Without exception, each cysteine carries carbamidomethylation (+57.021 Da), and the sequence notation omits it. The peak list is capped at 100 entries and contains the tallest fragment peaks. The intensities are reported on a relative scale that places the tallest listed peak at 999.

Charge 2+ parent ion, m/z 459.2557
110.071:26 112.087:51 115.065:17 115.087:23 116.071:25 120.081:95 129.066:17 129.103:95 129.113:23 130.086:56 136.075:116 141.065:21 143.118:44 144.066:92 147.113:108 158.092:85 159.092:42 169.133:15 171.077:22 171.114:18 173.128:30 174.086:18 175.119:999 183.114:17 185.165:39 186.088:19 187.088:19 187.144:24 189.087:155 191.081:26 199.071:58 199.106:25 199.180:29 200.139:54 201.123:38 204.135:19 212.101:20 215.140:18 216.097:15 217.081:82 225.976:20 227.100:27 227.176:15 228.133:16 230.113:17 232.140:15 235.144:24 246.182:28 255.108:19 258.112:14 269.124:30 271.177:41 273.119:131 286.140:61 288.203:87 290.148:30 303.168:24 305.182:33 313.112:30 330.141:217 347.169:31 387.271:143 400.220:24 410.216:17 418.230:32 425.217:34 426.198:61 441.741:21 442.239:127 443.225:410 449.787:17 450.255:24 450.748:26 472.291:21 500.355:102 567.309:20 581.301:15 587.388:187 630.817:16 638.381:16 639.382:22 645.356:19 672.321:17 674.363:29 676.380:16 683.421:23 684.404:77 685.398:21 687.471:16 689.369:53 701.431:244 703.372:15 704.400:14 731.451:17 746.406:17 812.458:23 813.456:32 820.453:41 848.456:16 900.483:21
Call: DTNSLVLR (confidence 0.99)
Mods: none; Molecular formula: C38H68N12O14; Theoretical neutral mass: 916.4978 Da; Mass error: -1.0 ppm; Bond coverage: 6 of 7
Marked peaks: 112.087 -> immonium R-NH3; 129.113 -> immonium R; 158.092 -> y1-NH3; 173.128 -> SL-CO internal; 175.119 -> y1; 183.114 -> SL-H2O internal; 189.087 -> a2; 199.071 -> b2-H2O; 201.123 -> SL internal; 216.097 -> TN internal; 217.081 -> b2; 271.177 -> y2-NH3; 288.203 -> y2; 313.112 -> b3-H2O; 387.271 -> y3; 450.255 -> parent-H2O++; 500.355 -> y4; 587.388 -> y5; 683.421 -> y6-H2O; 684.404 -> y6-NH3; 701.431 -> y6

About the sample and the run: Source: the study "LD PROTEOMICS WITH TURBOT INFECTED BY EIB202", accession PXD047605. Source species: Scophthalmus maximus. Sample details: material: liver lipid droplets; time: 48 hours post-injection; treatment: PBS injection (control). Protease for the digest: trypsin. The instrument was Q Exactive HF, and the fragmentation method was HCD.